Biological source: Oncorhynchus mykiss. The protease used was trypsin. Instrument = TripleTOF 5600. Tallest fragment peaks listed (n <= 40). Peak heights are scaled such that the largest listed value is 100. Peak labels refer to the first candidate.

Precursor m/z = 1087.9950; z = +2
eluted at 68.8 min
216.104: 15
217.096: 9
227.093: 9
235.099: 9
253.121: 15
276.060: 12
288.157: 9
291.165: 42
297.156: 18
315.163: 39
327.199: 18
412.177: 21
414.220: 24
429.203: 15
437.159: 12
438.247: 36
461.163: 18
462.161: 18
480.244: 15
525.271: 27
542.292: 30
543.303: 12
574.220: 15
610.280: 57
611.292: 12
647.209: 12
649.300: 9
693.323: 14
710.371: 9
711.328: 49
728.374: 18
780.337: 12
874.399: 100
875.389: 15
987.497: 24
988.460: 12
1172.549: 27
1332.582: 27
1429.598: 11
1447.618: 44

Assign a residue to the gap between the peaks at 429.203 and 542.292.
Peak-to-peak difference 113.089; matches leucine or isoleucine (L/I), residue mass 113.084.

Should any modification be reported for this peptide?
Yes. Reportable: carbamidomethylation on C8.

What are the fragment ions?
{"291.17": "y3 +SGK", "610.28": "y6 +GDF", "711.33": "y7 +T", "874.40": "y8 +Y", "987.50": "y9 +I", "1172.55": "y11 +GQ", "1332.58": "y12 +C(cam)", "1447.62": "y13 +D", "315.16": "b3 +NTV", "429.20": "b4 +N", "542.29": "b5 +L", "728.37": "b6 +W", "693.32": "y7-H2O", "1429.60": "y13-H2O", "297.16": "b3-H2O", "412.18": "b4-NH3", "525.27": "b5-NH3", "710.37": "b6-H2O", "327.20": "VNL internal"}

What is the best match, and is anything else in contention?
NTVNLWDC(cam)GQIYTGDFSGK
Confidence: 0.99